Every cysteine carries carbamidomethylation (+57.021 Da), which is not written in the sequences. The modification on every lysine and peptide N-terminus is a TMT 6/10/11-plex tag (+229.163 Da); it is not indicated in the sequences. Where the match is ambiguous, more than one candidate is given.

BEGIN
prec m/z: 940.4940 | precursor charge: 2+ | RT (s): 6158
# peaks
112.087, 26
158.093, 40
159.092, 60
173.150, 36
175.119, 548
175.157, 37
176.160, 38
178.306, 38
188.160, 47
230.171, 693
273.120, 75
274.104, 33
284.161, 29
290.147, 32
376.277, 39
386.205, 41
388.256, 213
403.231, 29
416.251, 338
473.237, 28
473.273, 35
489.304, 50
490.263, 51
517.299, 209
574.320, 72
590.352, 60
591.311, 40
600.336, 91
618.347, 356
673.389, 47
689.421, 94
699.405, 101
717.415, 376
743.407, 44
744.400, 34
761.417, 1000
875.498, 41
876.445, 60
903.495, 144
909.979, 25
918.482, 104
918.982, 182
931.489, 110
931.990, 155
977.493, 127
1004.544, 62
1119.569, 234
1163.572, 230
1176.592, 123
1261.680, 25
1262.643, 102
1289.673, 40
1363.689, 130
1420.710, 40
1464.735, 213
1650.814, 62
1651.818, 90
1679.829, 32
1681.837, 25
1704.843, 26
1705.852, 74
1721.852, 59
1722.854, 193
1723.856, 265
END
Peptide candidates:
  WTTVWTDGLTSLDR [99%]
Mods: only the fixed ones
Theoretical neutral mass: 1878.9679 Da
Precursor error: +3.0 ppm
Matched intensity: 80%
Cleavage: one end was not made by the enzyme
Residues the ladder does not order: none
Fragment matches: 112.09 -> imm(R-NH3) | 158.09 -> y1-NH3+ | 159.09 -> imm(W) | 175.12 -> y1+ | 230.17 -> tag ion | 273.12 -> y2-NH3+ | 274.10 -> internal-TDG | 290.15 -> y2+ | 386.21 -> y3-NH3+ | 388.26 -> a1+ | 403.23 -> y3+ | 416.25 -> b1+ | 473.24 -> y4-NH3+ | 489.30 -> a2+ | 490.26 -> y4+ | 517.30 -> b2+ | 590.35 -> a3+ | 591.31 -> y5+ | 600.34 -> b3-H2O+ | 618.35 -> b3+ | 689.42 -> a4+ | 699.41 -> b4-H2O+ | 717.42 -> b4+ | 743.41 -> y7-H2O+ | 761.42 -> y7+ | 875.50 -> a5+ | 876.45 -> y8+ | 903.50 -> b5+ | 931.49 -> parent-H2O++ | 931.99 -> parent-H2O++ 13C | 977.49 -> y9+ | 1004.54 -> b6+ | 1119.57 -> b7+ | 1163.57 -> y10+ | 1176.59 -> b8+ | 1261.68 -> a9+ | 1262.64 -> y11+ | 1289.67 -> b9+ | 1363.69 -> y12+ | 1464.74 -> y13+

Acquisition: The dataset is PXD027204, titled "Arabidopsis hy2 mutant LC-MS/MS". The sample derives from Arabidopsis thaliana. Sample details: strain: Col-4; material: seedlings; genotype: wild type; medium: half-strength Murashige and Skoog, 1% sucrose, agar; fraction: 5. Proteolysis: trypsin. Instrument: Orbitrap Fusion Lumos, HCD.